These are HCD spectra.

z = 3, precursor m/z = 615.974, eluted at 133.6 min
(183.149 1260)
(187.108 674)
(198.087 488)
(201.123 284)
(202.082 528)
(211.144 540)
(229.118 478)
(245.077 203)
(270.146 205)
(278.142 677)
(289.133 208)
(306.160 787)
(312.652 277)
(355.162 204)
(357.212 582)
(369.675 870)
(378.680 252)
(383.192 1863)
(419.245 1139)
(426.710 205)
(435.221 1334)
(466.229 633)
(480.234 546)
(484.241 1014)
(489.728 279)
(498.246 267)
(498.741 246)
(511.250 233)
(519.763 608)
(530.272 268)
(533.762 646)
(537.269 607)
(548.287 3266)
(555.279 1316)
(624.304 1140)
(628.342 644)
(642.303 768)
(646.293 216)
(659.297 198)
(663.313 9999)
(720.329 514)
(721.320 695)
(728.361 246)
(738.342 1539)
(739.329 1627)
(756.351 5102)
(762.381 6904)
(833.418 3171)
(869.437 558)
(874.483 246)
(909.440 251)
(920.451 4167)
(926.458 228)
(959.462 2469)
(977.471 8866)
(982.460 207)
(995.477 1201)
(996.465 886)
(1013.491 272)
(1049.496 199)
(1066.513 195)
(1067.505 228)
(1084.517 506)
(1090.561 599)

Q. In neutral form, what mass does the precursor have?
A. 1844.900 Da, obtained as 3 × (m/z − 1.00728).

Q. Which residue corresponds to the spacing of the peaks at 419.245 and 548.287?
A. The gap amounts to 129.042; the matching residue is glutamate (E) at residue mass 129.043.

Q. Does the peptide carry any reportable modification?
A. No.

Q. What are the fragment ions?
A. 306.16 (y2), 419.25 (y3), 548.29 (y4), 663.31 (y5), 762.38 (y6), 833.42 (y7), 920.45 (y8), 977.47 (y9), 1090.56 (y10), 211.14 (b2), 383.19 (b4), 484.24 (b5), 555.28 (b6), 642.30 (b7), 756.35 (b8), 869.44 (b9), 926.46 (b10), 1013.49 (b11), 1084.52 (b12), 289.13 (y2-NH3), 530.27 (y4-H2O), 646.29 (y5-NH3), 959.46 (y9-H2O), 480.23 (y9-H2O^2+), 466.23 (b5-H2O), 537.27 (b6-H2O), 624.30 (b7-H2O), 738.34 (b8-H2O), 739.33 (b8-NH3), 909.44 (b10-NH3), 995.48 (b11-H2O), 996.47 (b11-NH3), 1066.51 (b12-H2O), 1067.51 (b12-NH3), 183.15 (a2), 728.36 (a8), 202.08 (SN internal), 245.08 (DE internal)

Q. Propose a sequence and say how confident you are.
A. {"PLGDTASNLGSAVDELMR": 0.99}

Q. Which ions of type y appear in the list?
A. y2, y3, y4, y5, y6, y7, y8, y9 and y10.